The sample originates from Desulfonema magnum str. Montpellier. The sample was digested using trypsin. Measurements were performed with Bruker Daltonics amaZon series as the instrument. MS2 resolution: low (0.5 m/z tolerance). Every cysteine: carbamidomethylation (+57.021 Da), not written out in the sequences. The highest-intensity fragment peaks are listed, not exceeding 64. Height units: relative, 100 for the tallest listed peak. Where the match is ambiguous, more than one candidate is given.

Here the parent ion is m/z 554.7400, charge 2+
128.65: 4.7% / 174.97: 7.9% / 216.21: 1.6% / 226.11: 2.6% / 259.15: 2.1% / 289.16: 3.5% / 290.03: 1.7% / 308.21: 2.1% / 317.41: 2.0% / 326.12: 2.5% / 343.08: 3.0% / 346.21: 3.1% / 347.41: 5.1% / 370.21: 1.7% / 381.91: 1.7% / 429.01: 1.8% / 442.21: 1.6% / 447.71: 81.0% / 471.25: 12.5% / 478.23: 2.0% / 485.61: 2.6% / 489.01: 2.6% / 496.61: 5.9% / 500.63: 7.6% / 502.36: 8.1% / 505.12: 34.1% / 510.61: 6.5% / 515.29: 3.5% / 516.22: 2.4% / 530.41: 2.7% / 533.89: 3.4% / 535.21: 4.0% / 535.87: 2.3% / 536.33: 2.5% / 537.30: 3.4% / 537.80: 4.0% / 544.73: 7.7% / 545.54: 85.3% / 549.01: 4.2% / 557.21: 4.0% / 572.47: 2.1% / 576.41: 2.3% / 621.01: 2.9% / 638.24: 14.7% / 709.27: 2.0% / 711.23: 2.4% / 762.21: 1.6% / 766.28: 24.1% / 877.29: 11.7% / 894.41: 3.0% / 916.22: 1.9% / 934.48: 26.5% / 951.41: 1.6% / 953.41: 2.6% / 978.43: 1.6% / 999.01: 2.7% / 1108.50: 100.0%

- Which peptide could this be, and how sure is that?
  VDKGACMGDR
Reliability: 99%

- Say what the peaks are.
  174.97,y1
326.12,b3-NH3
343.08,b3
447.71,y8(2+)
471.25,b5
478.23,y4
505.12,y9(2+)
545.54,precursor-H2O(2+)
638.24,y5
709.27,y6
766.28,y7
877.29,y8-NH3
894.41,y8
934.48,b9

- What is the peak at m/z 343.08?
  That peak, m/z 343.08, is b3: the first 3 residues (VDK), charge 1+.

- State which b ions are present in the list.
  b3, b5 and b9.